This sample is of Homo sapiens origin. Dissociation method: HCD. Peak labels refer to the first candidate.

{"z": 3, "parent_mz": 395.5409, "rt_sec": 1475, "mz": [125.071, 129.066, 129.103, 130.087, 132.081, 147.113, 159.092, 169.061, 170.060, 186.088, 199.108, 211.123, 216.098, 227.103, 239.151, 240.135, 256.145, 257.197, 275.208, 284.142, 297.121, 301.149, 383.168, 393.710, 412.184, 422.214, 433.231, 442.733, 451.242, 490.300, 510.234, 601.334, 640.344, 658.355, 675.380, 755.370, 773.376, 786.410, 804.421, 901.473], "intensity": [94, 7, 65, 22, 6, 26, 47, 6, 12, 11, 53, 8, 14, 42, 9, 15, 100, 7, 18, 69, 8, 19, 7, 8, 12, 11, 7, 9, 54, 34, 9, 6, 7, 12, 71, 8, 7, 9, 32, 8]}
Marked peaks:
m/z 129.103: y1-H2O+
m/z 130.087: y1-NH3+
m/z 147.113: y1+
m/z 159.092: immonium W
m/z 186.088: internal-GQ
m/z 199.108: internal-PE-CO
m/z 216.098: internal-QS
m/z 227.103: internal-PE
m/z 256.145: a2+
m/z 257.197: y2-H2O+
m/z 275.208: y2+
m/z 284.142: b2+
m/z 393.710: y7-H2O++
m/z 412.184: internal-PEGQ
m/z 442.733: y8-NH3++
m/z 451.242: y8++
m/z 490.300: y4+
m/z 510.234: b4+
m/z 601.334: y5-NH3+
m/z 658.355: y6-NH3+
m/z 675.380: y6+
m/z 786.410: y7-H2O+
m/z 804.421: y7+
m/z 901.473: y8+
Peptide candidates: {"PWPEGQSQKK": "99%"}
Elemental formula: C53H81N15O16; Calculated mass: 1183.5986 Da; Precursor error: +1.9 ppm; Intensity explained: 76%; Cleavages seen: 6 of 9; Protein match: Zinc finger and SCAN domain-containing protein 20 (ZSCAN20, P17040); Order not fixed by the main ion series: P1-W2, G5-Q6, S7-Q8